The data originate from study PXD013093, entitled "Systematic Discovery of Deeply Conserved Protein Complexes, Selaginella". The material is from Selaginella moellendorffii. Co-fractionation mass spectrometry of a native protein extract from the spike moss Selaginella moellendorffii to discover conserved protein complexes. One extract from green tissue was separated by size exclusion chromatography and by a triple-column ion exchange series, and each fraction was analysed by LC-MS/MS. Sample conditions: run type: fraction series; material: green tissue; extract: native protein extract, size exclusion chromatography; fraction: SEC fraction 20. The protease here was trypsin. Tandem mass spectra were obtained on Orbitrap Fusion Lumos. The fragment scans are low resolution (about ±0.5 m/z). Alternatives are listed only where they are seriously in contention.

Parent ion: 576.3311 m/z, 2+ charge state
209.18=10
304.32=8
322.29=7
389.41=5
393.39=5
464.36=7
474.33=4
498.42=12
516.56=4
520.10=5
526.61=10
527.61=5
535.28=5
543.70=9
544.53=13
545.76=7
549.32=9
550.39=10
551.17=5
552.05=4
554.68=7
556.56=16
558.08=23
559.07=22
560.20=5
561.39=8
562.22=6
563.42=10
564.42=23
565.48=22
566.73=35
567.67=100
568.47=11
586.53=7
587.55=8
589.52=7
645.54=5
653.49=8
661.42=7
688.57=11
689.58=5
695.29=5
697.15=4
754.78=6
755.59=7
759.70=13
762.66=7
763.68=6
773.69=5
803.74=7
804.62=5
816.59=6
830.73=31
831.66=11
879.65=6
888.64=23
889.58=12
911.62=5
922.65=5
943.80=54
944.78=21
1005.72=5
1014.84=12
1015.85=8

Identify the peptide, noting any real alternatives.
HALAAVTVANGK, 0.99

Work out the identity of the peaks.
389.41 [y4] | 589.52 [y6 +TV] | 688.57 [y7 +V] | 759.70 [y8 +A] | 830.73 [y9 +A] | 943.80 [y10 +L] | 1014.84 [y11 +A] | 209.18 [b2 +HA] | 322.29 [b3 +L] | 393.39 [b4 +A] | 563.42 [b6 +AV] | 763.68 [b8 +TV] | 1005.72 [b11 +ANG] | 304.32 [b3-H2O] | 816.59 [b9-H2O] | 567.67 [parent-H2O^2] | 689.58 [y7 isotope] | 831.66 [y9 isotope] | 944.78 [y10 isotope] | 1015.85 [y11 isotope]

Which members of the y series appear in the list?
y4, y6, y7, y8, y9, y10 and y11.

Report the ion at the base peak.
mz=567.67; ion=parent-H2O^2; description=the whole peptide after loss of water

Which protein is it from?
PsbP C-terminal domain-containing protein (SELMODRAFT_74043, D8QN05), residues 116 to 127 (not unique: other genes encoding it, 1).

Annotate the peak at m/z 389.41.
The signal at m/z 389.41 is annotated y4: the last 4 residues (ANGK), charge 1+.